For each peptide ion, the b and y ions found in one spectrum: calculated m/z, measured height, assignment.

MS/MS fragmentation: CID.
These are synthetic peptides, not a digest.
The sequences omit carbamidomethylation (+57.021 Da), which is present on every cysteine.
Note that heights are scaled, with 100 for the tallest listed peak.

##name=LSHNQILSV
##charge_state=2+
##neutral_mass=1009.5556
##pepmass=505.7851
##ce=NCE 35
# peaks
[893.484] 11 (b8)
[806.452] 100 (b7)
[693.368] 37 (b6)
[673.388] 1 (y6)
[580.284] 9 (b5)
[559.345] 2 (y5)
[452.225] 3 (b4)
[449.243] 2 (y8^2+)
[447.246] 45 (b8^2+)
[431.286] 11 (y4)
[403.730] 12 (b7^2+)
[347.188] 4 (b6^2+)
[338.182] 3 (b3)
[318.202] 15 (y3)
[226.616] 3 (b4^2+)
[205.118] 49 (y2)
[201.123] 7 (b2)
END

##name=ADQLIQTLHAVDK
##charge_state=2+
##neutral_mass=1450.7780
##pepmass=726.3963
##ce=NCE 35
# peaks
[1305.680] 18 (b12)
[1265.721] 1 (y11)
[1190.653] 34 (b11)
[1137.663] 20 (y10)
[1091.584] 17 (b10)
[1024.579] 76 (y9)
[1020.547] 27 (b9)
[911.495] 100 (y8)
[883.488] 11 (b8)
[783.436] 53 (y7)
[770.404] 6 (b7)
[690.878] 13 (y12^2+)
[682.388] 31 (y6)
[669.357] 8 (b6)
[653.344] 3 (b12^2+)
[633.364] 36 (y11^2+)
[595.830] 3 (b11^2+)
[569.304] 52 (y5)
[546.296] 2 (b10^2+)
[541.298] 19 (b5)
[512.793] 8 (y9^2+)
[510.777] 3 (b9^2+)
[456.251] 2 (y8^2+)
[432.245] 24 (y4)
[428.214] 36 (b4)
[361.208] 9 (y3)
[341.698] 2 (y6^2+)
[315.130] 24 (b3)
[262.140] 13 (y2)
END

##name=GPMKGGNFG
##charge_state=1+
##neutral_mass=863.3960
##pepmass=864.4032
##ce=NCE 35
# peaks
[807.382] 4 (y8)
[789.371] 100 (b8)
[710.329] 13 (y7)
[642.303] 33 (b7)
[579.289] 44 (y6)
[528.260] 8 (b6)
[471.238] 9 (b5)
[414.217] 14 (b4)
[286.122] 5 (b3)
END

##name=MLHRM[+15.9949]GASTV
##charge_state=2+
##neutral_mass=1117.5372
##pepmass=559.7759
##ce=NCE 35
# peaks
[1001.466] 1 (b9)
[987.504] 1 (y9)
[900.418] 4 (b8)
[874.420] 13 (y8)
[813.386] 17 (b7)
[742.349] 3 (b6)
[737.361] 16 (y7)
[685.327] 3 (b5)
[581.260] 4 (y6)
[538.292] 16 (b4)
[501.236] 40 (b9^2+)
[494.256] 10 (y9^2+)
[450.713] 23 (b8^2+)
[437.714] 100 (y8^2+)
[434.225] 3 (y5)
[407.197] 12 (b7^2+)
[382.191] 10 (b3)
[371.678] 1 (b6^2+)
[306.166] 1 (y3)
[245.132] 2 (b2)
[219.134] 2 (y2)
END

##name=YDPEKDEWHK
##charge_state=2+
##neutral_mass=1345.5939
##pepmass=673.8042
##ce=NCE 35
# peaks
[1200.496] 3 (b9)
[1068.511] 5 (y8)
[1063.437] 2 (b8)
[971.458] 1 (y7)
[877.357] 3 (b7)
[842.416] 5 (y6)
[748.315] 3 (b6)
[714.321] 5 (y5)
[600.751] 4 (b9^2+)
[599.294] 6 (y4)
[592.273] 3 (y9^2+)
[534.759] 100 (y8^2+)
[470.251] 7 (y3)
[279.098] 1 (b2)
END

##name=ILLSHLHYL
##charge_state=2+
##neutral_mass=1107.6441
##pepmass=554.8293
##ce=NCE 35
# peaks
[995.567] 3 (y8)
[977.557] 2 (b8)
[882.483] 49 (y7)
[814.493] 29 (b7)
[769.399] 30 (y6)
[682.367] 12 (y5)
[677.434] 6 (b6)
[564.350] 3 (b5)
[545.308] 58 (y4)
[498.287] 56 (y8^2+)
[489.282] 100 (b8^2+)
[441.745] 38 (y7^2+)
[432.224] 23 (y3)
[427.292] 2 (b4)
[407.750] 12 (b7^2+)
[385.203] 4 (y6^2+)
[341.687] 4 (y5^2+)
[340.259] 5 (b3)
[295.165] 21 (y2)
[227.175] 20 (b2)
END